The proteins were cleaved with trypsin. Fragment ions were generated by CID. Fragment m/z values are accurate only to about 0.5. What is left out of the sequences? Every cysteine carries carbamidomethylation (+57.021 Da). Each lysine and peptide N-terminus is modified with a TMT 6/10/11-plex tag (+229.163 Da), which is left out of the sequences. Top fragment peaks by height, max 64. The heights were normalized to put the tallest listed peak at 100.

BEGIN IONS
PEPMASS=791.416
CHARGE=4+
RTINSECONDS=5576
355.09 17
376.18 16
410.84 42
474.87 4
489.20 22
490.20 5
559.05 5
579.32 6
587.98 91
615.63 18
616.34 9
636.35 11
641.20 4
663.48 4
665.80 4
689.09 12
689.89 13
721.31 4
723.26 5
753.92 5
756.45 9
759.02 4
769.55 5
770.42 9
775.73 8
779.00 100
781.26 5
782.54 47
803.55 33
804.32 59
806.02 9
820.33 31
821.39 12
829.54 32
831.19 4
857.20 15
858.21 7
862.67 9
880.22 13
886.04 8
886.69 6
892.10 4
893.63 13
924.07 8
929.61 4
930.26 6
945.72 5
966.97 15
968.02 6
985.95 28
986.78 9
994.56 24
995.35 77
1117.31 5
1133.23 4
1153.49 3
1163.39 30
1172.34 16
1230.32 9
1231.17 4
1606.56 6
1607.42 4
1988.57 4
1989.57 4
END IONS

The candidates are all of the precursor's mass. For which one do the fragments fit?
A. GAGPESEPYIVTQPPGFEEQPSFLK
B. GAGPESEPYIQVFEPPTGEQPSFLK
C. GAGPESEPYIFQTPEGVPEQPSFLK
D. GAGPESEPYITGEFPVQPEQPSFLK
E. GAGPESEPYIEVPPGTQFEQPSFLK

GAGPESEPYIFQTPEGVPEQPSFLK, listed as C.

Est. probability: 99%
Fragment matches: y_1 at 376.18, y_5 2+ at 410.84, y_6 2+ at 474.87, y_2 at 489.20, y_2 iso1 at 490.20, y_8 2+ at 587.98, b_10 2+ at 615.63, y_3 at 636.35, b_5 at 641.20, y_10 2+ at 665.80, y_4 at 723.26, y_12-NH3 2+ or y_12-H2O 2+ at 770.42, y_12 2+ at 779.00, b_13 2+ at 804.32, y_5 at 820.33, y_5 iso1 at 821.39, y_13 2+ at 829.54, b_7 at 857.20, b_7 iso1 at 858.21, y_14 2+ at 893.63, y_15 2+ at 966.97, b_17-H2O 2+ at 985.95, b_17 2+ at 995.35, b_9 at 1117.31, y_18 2+ at 1153.49, b_20-H2O 2+ or b_20-NH3 2+ at 1163.39, b_20 2+ at 1172.34, b_13 at 1606.56, b_13 iso1 at 1607.42